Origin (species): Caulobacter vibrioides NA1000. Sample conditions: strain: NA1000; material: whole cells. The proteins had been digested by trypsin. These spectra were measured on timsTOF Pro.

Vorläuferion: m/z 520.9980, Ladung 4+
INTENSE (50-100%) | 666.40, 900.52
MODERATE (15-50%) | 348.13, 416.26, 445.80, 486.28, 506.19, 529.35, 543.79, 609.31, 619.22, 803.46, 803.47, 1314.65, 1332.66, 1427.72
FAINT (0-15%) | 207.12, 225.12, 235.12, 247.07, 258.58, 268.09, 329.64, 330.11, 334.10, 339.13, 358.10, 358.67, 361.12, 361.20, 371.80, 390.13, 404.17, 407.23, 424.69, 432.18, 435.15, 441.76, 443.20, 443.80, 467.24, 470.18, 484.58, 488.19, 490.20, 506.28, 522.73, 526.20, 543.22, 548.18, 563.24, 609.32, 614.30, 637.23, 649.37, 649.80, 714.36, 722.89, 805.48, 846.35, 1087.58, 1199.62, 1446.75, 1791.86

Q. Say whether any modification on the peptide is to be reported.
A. No, nothing to report.

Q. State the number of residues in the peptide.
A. Peptide length = 18 residues.

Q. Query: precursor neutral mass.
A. 2079.963 Da, which is the difference m/z − 1.00728 multiplied by 4.

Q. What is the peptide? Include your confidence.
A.
#1 ASMDTMINMDAPHHLQLR [0.99]

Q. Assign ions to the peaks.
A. y7 at 900.52; y5 at 666.40; y9^2 at 543.79; y4 at 529.35; y8^2 at 486.28; b5 at 506.19; y11-NH3 at 1314.65; y3 at 416.26; y10^2 at 609.31; y6 at 803.46; b6-H2O at 619.22; y12-NH3 at 1427.72; int. NMD at 361.12; b5-H2O at 488.19; y12-NH3^2 at 714.36; y10-H2O at 1199.62; y15 at 1791.86; int. PH-CO at 207.12; int. PH at 235.12; b6 at 637.23; int. MD at 247.07; b8-H2O at 846.35

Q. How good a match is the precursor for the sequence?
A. The theoretical m/z is 520.9986, which gives an error of -1.1 ppm.

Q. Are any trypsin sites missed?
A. No, none.